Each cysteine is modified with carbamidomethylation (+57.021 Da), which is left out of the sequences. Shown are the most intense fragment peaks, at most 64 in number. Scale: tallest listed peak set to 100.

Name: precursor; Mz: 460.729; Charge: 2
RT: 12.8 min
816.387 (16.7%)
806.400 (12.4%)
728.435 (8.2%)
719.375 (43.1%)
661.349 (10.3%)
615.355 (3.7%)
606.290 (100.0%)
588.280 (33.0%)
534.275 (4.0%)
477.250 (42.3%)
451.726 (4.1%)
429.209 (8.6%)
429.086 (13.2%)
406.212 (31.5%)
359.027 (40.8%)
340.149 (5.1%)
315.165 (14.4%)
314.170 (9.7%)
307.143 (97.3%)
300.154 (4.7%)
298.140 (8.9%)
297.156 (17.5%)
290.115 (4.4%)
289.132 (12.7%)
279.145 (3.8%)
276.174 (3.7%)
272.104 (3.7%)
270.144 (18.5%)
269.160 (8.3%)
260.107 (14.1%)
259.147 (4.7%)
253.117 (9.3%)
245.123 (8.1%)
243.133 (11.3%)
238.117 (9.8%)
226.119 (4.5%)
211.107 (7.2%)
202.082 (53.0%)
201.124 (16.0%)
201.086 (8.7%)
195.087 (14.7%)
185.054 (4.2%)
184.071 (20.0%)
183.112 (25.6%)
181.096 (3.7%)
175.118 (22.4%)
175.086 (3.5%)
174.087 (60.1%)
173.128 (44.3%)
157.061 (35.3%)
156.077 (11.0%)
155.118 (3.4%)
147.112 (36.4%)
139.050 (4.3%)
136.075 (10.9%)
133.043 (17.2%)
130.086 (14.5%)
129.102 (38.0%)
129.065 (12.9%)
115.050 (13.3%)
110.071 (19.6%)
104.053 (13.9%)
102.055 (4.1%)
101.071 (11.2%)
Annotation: 147.112 -> y1; 307.143 -> y2; 406.212 -> y3; 477.250 -> y4; 606.290 -> y5; 719.375 -> y6; 806.400 -> y7; 202.082 -> b2; 315.165 -> b3; 129.102 -> y1-H2O; 130.086 -> y1-NH3; 289.132 -> y2-H2O; 290.115 -> y2-NH3; 588.280 -> y5-H2O; 184.071 -> b2-H2O; 185.054 -> b2-NH3; 297.156 -> b3-H2O; 298.140 -> b3-NH3; 174.087 -> a2; 451.726 -> prec-H2O(2+); 173.128 -> internal SI-CO; 183.112 -> internal SI-H2O; 201.086 -> internal EA; 201.124 -> internal SI; 243.133 -> internal IE; 260.107 -> internal VC; 300.154 -> internal EAV; 314.170 -> internal IEA; 102.055 -> imm. E; 133.043 -> imm. C(cam)
Assignment: NSIEAVCK (prob. 99%)
PTMs: only the fixed ones; Formula: C37H65N11O14S; Calculated monoisotopic mass: 919.4433 Da; Backbone bonds with an ion: 7 of 7; Measured neutral mass: 919.443 Da; Order taken from the database: none

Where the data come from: Material from Homo sapiens was analysed. Part of the Human Proteome Project chromosome-centric effort to find missing proteins in ejaculated human spermatozoa. Sperm proteins were fractionated and analysed by shotgun LC-MS/MS, with candidate missing proteins validated by targeted LC-SRM and antibody-based methods. The sample: material: ejaculated spermatozoa. Protease for the digest: trypsin. Which fragmentation method? HCD.